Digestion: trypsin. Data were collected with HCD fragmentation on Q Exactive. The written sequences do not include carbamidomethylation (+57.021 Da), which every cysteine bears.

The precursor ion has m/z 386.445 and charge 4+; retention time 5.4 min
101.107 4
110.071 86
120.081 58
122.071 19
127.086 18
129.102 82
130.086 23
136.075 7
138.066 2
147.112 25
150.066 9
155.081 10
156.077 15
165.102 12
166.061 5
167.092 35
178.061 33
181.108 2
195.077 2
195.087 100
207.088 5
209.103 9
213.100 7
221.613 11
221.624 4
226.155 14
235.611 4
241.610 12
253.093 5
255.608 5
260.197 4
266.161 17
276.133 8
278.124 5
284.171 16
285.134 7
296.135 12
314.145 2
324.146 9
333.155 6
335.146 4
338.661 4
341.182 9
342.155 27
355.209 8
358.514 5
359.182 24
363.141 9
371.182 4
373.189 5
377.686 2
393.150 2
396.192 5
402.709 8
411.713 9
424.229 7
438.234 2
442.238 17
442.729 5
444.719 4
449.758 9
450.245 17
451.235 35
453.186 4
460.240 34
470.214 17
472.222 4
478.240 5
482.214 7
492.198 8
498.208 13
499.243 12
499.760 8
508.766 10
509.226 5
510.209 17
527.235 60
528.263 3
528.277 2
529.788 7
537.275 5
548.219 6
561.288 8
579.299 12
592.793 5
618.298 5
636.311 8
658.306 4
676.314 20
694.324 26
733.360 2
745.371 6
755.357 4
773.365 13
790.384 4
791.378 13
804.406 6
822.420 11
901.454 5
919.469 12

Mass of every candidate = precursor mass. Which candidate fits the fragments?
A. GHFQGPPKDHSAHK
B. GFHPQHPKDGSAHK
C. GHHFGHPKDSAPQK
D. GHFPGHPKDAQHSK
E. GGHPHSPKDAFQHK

Which one? A, GHFQGPPKDHSAHK. Matched b and y ions: 18 for A, 7 for B, 2 for C, 4 for D and 4 for E.

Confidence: very strong, 99%
Matched peaks: immonium K 101.107, immonium H 110.071, immonium F 120.081, int GP-CO 127.086, y1-H2O+ 129.102, y1-NH3+ 130.086, y1+ 147.112, int GP 155.081, a2+ 167.092, int AH-CO 181.108, b2+ 195.087, int AH 209.103, y4++ 221.624, int PK 226.155, b4++ 235.611, int DH 253.093, b5-NH3++ 255.608, y2-H2O+ 266.161, int FQ 276.133, int HSA-H2O 278.124, y2+ 284.171, int HF 285.134, int HSA 296.135, b3-H2O+ 324.146, int FQG 333.155, y6-H2O++ 338.661, int PKD 341.182, b3+ 342.155, y3+ 355.209, y7-H2O++ 402.709, y7++ 411.713, y4-H2O+ 424.229, int PPKD 438.234, y4+ 442.238, y8-H2O++ 451.235, b4-NH3+ 453.186, y8++ 460.240, b4+ 470.214, int PKDH 478.240, a5+ 499.243, y9-H2O++ 499.760, y9++ 508.766, b5-H2O+ 509.226, b5-NH3+ 510.209, b5+ 527.235, y10-H2O++ 528.277, y10++ 537.275, y5-H2O+ 561.288, y5+ 579.299, y11-NH3++ 592.793, int PKDHSA 636.311, y6-H2O+ 676.314, y6+ 694.324, y7-H2O+ 804.406, y7+ 822.420, y8-H2O+ 901.454, y8+ 919.469